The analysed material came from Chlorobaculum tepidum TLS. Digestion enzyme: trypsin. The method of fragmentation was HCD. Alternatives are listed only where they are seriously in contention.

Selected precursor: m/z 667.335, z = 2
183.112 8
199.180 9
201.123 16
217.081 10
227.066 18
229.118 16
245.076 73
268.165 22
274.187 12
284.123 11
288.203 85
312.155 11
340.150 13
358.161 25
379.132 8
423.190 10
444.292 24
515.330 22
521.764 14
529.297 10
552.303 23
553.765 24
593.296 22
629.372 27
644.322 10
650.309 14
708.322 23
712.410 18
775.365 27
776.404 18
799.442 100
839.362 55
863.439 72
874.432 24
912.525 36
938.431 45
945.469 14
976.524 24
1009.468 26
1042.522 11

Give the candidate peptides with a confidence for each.
EDLLSM[Oxidation]NAGIVR (confidence 90%)

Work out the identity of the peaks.
274.187 (y(2)), 444.292 (y(4)), 515.330 (y(5)), 629.372 (y(6)), 776.404 (y(7)), 863.439 (y(8)), 976.524 (y(9)), 245.076 (b(2)), 358.161 (b(3)), 712.410 (y(7)-CH4SO), 799.442 (y(8)-CH4SO), 912.525 (y(9)-CH4SO), 227.066 (b(2)-H2O), 340.150 (b(3)-H2O), 217.081 (a(2))

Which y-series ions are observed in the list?
y2, y4, y5, y6, y7, y8 and y9.